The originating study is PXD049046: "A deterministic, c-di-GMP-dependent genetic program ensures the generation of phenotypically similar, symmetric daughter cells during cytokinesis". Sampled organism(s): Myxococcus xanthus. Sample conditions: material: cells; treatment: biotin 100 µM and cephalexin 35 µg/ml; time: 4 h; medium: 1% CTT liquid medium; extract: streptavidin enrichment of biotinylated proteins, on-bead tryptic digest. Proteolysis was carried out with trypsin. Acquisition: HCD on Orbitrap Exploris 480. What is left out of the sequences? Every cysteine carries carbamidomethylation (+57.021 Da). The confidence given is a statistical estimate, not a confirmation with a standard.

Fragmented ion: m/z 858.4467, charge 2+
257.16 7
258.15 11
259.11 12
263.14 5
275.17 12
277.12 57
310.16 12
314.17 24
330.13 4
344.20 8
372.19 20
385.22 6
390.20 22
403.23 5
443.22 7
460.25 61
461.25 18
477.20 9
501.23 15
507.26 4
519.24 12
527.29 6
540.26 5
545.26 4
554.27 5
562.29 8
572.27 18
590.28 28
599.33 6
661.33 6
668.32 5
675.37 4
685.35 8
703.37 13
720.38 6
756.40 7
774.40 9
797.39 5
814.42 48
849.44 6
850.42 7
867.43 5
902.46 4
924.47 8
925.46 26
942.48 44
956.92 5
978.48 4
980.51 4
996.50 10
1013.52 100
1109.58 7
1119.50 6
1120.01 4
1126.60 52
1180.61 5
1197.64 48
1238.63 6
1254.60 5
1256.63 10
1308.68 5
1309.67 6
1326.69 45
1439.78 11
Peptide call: EFIEALAQK(+226.08)GQQK
Estimated probability: 0.90
Other contenders: none
Backbone bonds with an ion: 10 of 12
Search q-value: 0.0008
Protein: Chaperone protein HtpG (htpG, Q1CZI7)
Position in protein: 109-121
Protein's organism: Myxococcus xanthus
Residues whose order the peaks leave open: E1-F2, Q12-K13
Identified fragments:
- 275.17: y2
- 403.23: y3
- 460.25: y4
- 814.42: y5
- 942.48: y6
- 1013.52: y7
- 507.26: y7^2
- 1126.60: y8
- 1197.64: y9
- 1326.69: y10
- 1439.78: y11
- 720.38: y11^2
- 277.12: b2
- 390.20: b3
- 519.24: b4
- 590.28: b5
- 703.37: b6
- 774.40: b7
- 902.46: b8
- 1256.63: b9
- 257.16: y2-H2O
- 258.15: y2-NH3
- 385.22: y3-H2O
- 443.22: y4-NH3
- 797.39: y5-NH3
- 925.46: y6-NH3
- 996.50: y7-NH3
- 1109.58: y8-NH3
- 1180.61: y9-NH3
- 1308.68: y10-H2O
- 1309.67: y10-NH3
- 259.11: b2-H2O
- 372.19: b3-H2O
- 501.23: b4-H2O
- 572.27: b5-H2O
- 685.35: b6-H2O
- 756.40: b7-H2O
- 1238.63: b9-H2O
- 562.29: a5
- 675.37: a6
- 849.44: precursor-H2O^2
- 314.17: IEA internal
- 540.26: QK(+226.08)G internal
- 668.32: QK(+226.08)GQ internal